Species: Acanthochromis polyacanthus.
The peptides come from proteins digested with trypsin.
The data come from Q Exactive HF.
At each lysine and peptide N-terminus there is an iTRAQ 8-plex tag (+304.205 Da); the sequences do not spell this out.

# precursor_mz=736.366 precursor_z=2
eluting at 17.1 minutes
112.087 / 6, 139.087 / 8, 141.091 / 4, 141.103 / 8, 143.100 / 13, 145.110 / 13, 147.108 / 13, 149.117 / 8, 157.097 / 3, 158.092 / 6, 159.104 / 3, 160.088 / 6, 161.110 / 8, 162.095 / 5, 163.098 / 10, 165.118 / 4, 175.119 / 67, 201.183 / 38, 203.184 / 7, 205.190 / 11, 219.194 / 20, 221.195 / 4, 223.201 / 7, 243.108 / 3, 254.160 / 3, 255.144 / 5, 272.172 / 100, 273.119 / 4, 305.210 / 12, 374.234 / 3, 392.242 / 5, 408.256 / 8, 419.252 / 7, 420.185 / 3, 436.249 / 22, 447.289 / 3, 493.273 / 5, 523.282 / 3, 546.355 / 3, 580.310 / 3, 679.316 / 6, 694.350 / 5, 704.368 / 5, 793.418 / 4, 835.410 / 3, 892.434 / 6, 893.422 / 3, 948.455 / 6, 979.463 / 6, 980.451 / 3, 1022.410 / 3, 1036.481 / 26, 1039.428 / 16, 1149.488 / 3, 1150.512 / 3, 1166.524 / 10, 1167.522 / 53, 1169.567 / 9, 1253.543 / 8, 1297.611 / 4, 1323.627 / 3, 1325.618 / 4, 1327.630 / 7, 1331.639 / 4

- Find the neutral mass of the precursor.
  Take the m/z, subtract 1.00728, multiply what remains by 2, and you get 1470.717 Da.

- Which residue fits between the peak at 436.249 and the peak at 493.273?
  The gap is 57.024, which matches glycine (G), residue mass 57.021.

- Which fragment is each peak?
  R-17 immonium	112.087
y1-17	158.092
y1	175.119
int(GGQ)	243.108
y2-17	273.119
whole tag	305.210
a1	408.256
y3-17	420.185
b1	436.249
b2	493.273
b3	580.310
y6	679.316
b5	694.350
b6	793.418
y8	835.410
y9	892.434
y10	979.463
y11	1036.481
b11	1297.611

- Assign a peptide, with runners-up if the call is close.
  MGSGGVGGQFDR
Confidence: 99%

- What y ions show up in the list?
  y1, y6, y8, y9, y10 and y11.